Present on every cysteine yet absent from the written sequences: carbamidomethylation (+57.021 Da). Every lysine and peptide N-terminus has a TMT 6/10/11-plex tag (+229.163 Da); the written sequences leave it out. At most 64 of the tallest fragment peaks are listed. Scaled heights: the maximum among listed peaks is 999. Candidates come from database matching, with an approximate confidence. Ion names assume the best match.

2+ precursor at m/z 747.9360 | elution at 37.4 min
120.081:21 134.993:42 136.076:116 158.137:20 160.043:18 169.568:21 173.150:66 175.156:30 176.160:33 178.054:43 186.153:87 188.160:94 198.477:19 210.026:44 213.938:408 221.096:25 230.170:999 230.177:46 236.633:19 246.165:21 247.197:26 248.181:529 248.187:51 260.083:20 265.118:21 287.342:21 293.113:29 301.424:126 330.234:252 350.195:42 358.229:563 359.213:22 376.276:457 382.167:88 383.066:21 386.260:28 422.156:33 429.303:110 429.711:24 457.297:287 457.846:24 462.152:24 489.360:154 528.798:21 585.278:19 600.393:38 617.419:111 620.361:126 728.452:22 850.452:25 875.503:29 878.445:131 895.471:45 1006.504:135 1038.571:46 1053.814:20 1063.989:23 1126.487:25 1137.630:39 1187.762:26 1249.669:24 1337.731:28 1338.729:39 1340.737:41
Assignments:
y1+: 376.276
y2+: 489.360
y3+: 617.419
y5+: 875.503
y6+: 1038.571
y7+: 1137.630
b1+: 358.229
b2+: 457.297
b3+: 620.361
b5+: 878.445
b6+: 1006.504
y3-NH3+: 600.393
y4-H2O+: 728.452
a1+: 330.234
a2+: 429.303
a5+: 850.452
internal YE-CO: 265.118
internal YE: 293.113
internal YEE: 422.156
imm(Y): 136.076
intact tag: 230.170
Best match: QVYEEQIK - 99%
Molecular formula: C62[13C]8H113N13[15N]2O20; Theoretical neutral mass: 1493.8495 Da; Bonds covered: 6 of 7; Taxon: Mus musculus; Precursor neutral mass: 1493.857 Da; Order not shown by the fragments: none

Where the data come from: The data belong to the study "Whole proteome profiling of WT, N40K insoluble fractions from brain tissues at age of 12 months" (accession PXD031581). In terms of species, the sample is from Mus musculus. Hippocampus extracted with RIPA; insoluble pellet in 8 M urea/2% SDS, in-gel digestion, TMT labeling, basic pH RP-HPLC into 80 fractions, 2.5 h C18 nanoLC gradient, Q Exactive HF data-dependent MS/MS. Protein cleavage by trypsin. Acquisition details: instrument Q Exactive HF, fragmentation HCD.